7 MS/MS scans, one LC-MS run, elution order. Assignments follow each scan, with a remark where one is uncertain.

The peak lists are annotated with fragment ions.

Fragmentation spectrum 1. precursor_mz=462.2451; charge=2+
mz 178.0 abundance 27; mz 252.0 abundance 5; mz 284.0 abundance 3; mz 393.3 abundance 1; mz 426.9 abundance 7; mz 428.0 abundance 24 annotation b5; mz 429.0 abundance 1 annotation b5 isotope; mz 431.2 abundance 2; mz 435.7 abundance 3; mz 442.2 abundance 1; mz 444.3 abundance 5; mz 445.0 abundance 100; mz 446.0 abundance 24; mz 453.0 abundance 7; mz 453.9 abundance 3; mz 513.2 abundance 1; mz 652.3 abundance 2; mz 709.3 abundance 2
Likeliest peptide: TGLGVYGEK (confidence 0.90)
Calculated mass: 922.4760 Da

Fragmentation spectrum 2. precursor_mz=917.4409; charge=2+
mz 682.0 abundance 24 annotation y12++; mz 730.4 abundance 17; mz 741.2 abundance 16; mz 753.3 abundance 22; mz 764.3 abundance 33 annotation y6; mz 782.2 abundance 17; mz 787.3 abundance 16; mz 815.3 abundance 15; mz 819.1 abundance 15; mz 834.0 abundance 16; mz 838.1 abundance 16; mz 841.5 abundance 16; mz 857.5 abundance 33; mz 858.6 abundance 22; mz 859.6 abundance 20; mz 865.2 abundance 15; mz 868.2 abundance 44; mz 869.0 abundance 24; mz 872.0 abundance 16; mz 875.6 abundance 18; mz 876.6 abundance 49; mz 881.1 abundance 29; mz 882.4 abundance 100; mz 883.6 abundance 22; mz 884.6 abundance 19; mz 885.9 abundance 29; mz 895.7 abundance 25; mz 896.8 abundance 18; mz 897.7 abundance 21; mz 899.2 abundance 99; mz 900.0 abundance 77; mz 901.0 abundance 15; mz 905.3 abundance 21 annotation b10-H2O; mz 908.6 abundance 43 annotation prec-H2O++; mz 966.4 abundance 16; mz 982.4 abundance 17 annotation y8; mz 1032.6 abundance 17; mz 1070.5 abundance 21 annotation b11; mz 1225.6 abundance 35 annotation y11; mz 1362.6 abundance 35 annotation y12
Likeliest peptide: TSLAVHGADAFPFTDER (confidence 0.90)
Calculated mass: 1832.8693 Da

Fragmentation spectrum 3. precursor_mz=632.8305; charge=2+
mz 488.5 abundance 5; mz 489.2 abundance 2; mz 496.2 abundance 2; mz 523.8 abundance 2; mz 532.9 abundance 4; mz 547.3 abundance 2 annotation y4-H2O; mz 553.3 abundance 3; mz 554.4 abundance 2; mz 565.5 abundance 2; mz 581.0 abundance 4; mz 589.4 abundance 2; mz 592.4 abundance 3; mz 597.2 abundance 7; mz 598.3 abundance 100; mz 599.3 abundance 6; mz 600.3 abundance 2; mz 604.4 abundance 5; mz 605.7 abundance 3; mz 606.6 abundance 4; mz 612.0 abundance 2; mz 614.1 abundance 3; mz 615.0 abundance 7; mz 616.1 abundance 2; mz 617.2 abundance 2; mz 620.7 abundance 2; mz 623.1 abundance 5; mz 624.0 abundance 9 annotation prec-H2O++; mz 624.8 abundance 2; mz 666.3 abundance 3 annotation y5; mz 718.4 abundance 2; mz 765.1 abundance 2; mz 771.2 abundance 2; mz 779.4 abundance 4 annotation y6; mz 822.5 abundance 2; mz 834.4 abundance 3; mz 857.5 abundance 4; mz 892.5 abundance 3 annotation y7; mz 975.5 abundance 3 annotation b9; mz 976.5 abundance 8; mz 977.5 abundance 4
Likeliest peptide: SADVILTQFDR (confidence 0.90)
Calculated mass: 1263.6459 Da

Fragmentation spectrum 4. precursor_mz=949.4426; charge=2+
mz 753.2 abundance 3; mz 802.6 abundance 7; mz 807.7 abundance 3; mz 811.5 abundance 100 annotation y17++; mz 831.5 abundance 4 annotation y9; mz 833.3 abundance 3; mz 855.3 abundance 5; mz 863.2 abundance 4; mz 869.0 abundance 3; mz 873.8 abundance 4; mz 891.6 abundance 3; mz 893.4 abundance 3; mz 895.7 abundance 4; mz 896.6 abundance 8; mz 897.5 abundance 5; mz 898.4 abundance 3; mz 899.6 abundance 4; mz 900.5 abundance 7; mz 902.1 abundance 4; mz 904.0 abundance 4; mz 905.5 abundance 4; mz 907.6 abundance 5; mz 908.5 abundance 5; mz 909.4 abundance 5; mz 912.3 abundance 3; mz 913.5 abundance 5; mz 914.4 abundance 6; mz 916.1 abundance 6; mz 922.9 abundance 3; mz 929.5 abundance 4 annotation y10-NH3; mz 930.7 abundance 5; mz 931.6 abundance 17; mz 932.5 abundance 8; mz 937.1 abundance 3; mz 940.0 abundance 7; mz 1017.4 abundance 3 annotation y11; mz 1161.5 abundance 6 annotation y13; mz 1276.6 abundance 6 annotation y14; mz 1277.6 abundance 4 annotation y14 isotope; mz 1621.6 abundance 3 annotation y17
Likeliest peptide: YLPTFDGSADDADAIGAAK (confidence 0.90)
Calculated mass: 1896.8741 Da

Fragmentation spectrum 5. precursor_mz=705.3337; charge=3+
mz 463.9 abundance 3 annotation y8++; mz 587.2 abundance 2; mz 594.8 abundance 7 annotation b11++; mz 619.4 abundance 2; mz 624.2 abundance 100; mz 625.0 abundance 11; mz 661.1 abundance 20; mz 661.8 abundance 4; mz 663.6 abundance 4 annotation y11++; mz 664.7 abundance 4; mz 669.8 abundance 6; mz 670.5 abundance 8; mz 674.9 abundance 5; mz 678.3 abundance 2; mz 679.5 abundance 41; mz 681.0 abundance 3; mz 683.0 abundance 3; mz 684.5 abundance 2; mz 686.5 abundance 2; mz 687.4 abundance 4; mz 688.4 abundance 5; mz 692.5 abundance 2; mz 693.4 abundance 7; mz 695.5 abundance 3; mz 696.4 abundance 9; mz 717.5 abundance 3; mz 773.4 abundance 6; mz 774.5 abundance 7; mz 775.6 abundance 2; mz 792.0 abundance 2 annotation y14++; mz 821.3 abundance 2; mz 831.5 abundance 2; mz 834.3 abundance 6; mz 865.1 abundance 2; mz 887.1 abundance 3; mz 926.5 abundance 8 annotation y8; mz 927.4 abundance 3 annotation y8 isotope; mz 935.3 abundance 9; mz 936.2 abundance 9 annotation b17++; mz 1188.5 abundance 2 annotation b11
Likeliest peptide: ETDDADAAWNVPLQAC[+57.0215]IPK (confidence 0.60)

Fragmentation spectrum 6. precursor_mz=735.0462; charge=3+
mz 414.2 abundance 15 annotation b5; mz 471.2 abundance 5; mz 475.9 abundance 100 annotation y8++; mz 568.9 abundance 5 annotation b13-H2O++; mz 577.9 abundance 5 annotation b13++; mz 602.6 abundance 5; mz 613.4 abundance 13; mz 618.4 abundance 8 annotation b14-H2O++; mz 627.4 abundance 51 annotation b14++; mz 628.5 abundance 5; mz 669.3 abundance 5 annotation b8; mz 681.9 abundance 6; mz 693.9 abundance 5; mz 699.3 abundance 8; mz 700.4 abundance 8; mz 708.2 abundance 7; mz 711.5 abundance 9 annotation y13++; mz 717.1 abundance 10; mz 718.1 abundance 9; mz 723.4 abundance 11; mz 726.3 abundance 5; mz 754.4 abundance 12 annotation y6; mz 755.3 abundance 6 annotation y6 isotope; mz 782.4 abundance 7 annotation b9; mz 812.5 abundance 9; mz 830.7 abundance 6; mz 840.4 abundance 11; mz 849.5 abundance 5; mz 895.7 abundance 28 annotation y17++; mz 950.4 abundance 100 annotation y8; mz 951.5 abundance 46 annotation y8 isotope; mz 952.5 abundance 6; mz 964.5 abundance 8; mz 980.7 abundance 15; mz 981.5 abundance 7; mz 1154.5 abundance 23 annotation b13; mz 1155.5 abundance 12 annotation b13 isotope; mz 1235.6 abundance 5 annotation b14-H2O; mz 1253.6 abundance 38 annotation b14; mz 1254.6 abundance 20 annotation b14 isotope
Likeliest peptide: AGGVEPGTLTVDGVPVDSYLTR (confidence 0.90)
Calculated mass: 2202.1168 Da

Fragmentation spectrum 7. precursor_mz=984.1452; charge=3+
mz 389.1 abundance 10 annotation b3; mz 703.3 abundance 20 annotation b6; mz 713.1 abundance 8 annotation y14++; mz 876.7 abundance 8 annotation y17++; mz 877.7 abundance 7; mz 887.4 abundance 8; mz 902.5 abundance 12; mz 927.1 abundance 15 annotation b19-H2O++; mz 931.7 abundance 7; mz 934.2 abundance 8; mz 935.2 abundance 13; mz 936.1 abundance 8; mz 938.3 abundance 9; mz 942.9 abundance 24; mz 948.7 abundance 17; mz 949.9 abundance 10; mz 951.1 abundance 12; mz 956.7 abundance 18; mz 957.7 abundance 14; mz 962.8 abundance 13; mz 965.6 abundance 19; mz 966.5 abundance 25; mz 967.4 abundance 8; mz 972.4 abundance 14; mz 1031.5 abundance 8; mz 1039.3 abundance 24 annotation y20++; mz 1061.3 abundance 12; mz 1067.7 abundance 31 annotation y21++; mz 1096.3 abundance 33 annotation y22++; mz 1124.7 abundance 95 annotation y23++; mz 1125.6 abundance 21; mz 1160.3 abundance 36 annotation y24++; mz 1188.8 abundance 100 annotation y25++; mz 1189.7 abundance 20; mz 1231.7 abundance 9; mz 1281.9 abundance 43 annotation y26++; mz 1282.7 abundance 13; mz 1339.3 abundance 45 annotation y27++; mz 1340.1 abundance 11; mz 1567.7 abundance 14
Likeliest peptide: C[+57.0215]LDWGAGGGPDLIVDDGGDATLLIHEGVK (confidence 0.90)
Calculated mass: 2949.4178 Da

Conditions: Digestion: trypsin. How were the ions fragmented? By CID. Fragment masses are of low resolution, good to about 0.5 m/z.